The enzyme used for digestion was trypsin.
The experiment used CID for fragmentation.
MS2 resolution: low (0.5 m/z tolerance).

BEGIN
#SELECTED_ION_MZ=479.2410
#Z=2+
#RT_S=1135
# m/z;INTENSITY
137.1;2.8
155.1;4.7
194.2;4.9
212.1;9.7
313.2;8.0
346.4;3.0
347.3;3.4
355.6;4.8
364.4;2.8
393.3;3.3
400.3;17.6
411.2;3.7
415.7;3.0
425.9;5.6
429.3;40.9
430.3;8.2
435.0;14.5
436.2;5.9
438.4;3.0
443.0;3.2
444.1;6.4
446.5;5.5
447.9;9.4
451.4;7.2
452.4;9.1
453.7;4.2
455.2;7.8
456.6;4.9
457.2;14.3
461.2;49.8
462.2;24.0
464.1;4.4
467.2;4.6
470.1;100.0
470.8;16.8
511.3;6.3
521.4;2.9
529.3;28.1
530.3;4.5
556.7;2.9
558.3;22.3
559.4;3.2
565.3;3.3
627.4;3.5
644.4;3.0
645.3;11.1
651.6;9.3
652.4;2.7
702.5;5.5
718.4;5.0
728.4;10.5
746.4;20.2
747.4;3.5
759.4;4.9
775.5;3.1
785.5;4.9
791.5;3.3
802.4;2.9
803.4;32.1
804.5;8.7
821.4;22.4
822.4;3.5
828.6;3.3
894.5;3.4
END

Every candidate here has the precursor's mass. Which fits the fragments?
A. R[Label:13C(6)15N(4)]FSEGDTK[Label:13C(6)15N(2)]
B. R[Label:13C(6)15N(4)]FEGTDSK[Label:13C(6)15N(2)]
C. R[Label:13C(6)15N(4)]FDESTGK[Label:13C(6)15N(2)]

Which one? C, R[Label:13C(6)15N(4)]FDESTGK[Label:13C(6)15N(2)]. Matches (b and y ions) = 6 for A, 5 for B and 12 for C.

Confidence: very high
Annotation: 212.1 [y2 +GK[Label:13C(6)15N(2)]]; 313.2 [y3 +T]; 400.3 [y4 +S]; 529.3 [y5 +E]; 644.4 [y6 +D]; 791.5 [y7 +F]; 429.3 [b3 +R[Label:13C(6)15N(4)]FD]; 558.3 [b4 +E]; 645.3 [b5 +S]; 746.4 [b6 +T]; 803.4 [b7 +G]; 137.1 [y1-H2O]; 194.2 [y2-H2O]; 511.3 [y5-H2O]; 411.2 [b3-H2O]; 728.4 [b6-H2O]; 785.5 [b7-H2O]; 718.4 [a6]; 470.1 [parent-H2O²⁺]; 430.3 [b3 iso1]; 559.4 [b4 iso1]; 747.4 [b6 iso1]; 804.5 [b7 iso1]